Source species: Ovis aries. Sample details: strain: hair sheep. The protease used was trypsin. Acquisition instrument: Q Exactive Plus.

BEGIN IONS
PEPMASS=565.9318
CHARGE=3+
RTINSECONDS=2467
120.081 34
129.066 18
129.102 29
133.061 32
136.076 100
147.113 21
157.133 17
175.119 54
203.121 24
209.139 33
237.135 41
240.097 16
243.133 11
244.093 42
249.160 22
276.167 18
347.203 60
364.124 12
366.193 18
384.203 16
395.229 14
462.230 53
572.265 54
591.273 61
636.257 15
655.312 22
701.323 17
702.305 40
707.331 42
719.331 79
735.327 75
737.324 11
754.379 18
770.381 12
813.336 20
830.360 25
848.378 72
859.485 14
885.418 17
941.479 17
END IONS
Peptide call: HVFMGYLEQEDATR
Reliability: 0.99
Modifications: none | Elemental formula: C74H110N20O24S | Theoretical neutral mass: 1694.7723 Da | Precursor mass error: +0.8 ppm | Cleavages seen: 11 of 13 | Neutral mass: 1694.774 Da
Peaks accounted for: 120.081 (Imm-F); 136.076 (Imm-Y); 175.119 (y1); 209.139 (a2); 237.135 (b2); 243.133 (int LE); 276.167 (y2); 347.203 (y3); 366.193 (b3-H2O); 384.203 (b3); 462.230 (y4); 572.265 (b5); 591.273 (y5); 701.323 (y6-H2O); 702.305 (y6-NH3); 707.331 (a6); 719.331 (y6); 735.327 (b6); 830.360 (y7-H2O); 848.378 (y7)